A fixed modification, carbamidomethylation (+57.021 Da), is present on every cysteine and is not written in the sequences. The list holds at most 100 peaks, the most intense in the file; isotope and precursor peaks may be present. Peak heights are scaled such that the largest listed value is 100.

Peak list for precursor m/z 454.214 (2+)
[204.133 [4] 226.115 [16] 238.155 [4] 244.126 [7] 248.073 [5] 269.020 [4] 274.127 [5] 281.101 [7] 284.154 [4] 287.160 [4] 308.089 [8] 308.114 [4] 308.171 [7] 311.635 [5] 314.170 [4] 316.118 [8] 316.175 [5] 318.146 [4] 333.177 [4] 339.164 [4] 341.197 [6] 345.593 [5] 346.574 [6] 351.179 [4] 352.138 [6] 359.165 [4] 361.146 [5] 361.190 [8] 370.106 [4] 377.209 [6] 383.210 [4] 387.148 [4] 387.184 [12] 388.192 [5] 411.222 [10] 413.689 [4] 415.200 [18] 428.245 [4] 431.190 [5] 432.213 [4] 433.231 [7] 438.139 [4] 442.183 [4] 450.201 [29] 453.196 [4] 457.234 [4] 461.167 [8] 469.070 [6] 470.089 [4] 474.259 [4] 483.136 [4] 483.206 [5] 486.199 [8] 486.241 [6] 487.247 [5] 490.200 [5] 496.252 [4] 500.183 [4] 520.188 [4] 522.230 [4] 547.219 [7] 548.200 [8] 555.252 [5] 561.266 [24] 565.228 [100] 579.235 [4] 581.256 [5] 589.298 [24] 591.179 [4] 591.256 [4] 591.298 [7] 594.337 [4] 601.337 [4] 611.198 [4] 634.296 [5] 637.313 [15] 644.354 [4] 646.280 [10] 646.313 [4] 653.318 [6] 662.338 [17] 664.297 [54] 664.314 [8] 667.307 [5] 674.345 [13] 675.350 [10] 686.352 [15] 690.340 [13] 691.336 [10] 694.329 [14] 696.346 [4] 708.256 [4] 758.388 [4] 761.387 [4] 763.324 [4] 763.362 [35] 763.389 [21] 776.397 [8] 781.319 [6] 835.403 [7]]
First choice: GSVVDMDGK, 99%
Modified residues: none
Elemental formula: C36H62N10O15S
Matched intensity: 33%
Backbone bonds with an ion: 5 of 8
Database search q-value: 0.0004
Protein: Elongation factor P (efp, B8H1A0)
Protein's organism: Caulobacter vibrioides
Neutral mass: 906.413 Da
Order taken from the database: G1-S2, M6-D7, G8-K9
Peak labels: 204.133 is y(2) | 226.115 is b(3)-H2O | 244.126 is b(3) | 314.170 is internal VVD | 450.201 is y(4) | 461.167 is internal VDMD | 547.219 is y(5)-H2O | 548.200 is y(5)-NH3 | 565.228 is y(5) | 646.280 is y(6)-H2O | 664.297 is y(6) | 763.362 is y(7)

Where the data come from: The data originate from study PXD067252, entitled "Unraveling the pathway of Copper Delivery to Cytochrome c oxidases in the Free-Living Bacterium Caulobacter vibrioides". Species sampled: Caulobacter vibrioides NA1000. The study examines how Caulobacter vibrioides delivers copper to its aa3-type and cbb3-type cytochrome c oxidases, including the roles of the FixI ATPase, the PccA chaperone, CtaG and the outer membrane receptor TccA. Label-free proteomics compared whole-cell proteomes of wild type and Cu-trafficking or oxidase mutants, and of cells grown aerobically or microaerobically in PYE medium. Peptides were produced with trypsin as the protease. Instrument used: timsTOF Pro.